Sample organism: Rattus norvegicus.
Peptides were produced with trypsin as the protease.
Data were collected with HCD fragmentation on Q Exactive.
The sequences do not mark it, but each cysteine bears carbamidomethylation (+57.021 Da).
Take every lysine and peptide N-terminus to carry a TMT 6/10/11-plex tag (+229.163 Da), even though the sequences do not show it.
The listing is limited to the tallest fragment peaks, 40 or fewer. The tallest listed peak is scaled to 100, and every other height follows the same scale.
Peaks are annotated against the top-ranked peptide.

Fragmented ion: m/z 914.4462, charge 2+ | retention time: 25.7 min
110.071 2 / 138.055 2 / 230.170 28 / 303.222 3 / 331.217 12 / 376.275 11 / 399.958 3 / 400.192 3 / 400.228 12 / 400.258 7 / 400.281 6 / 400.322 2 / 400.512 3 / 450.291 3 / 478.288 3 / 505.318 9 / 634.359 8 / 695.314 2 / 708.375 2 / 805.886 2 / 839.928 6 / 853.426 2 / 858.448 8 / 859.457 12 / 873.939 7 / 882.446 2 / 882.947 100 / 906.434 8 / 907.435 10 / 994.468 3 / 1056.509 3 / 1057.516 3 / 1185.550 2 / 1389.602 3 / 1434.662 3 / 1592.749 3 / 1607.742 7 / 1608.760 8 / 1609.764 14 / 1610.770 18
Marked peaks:
  376.275 y1
  505.318 y2
  634.359 y3
  858.448 y5
  331.217 b1
  478.288 b2
  708.375 b4
  1056.509 y7-CH4SO
  1185.550 y8-CH4SO
  906.434 b6-CH4SO
  303.222 a1
  450.291 a2
  882.446 precursor-CH4SO^2
  110.071 H immonium
  230.170 cleaved tag
  1057.516 y7-CH4SO isotope
Peptide call: TFTEM[Oxidation]DSHEEK
Confidence in the match: 0.99
Other candidates: n/a
Formula: C72[13C]8H124N16[15N]2O28S
Calculated mass: 1826.8762 Da
Precursor error: +0.9 ppm
Bond coverage: 7 of 10
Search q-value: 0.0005
Species: Rattus norvegicus
Residues whose order the peaks leave open: T3-E4, M5-D6, S7-H8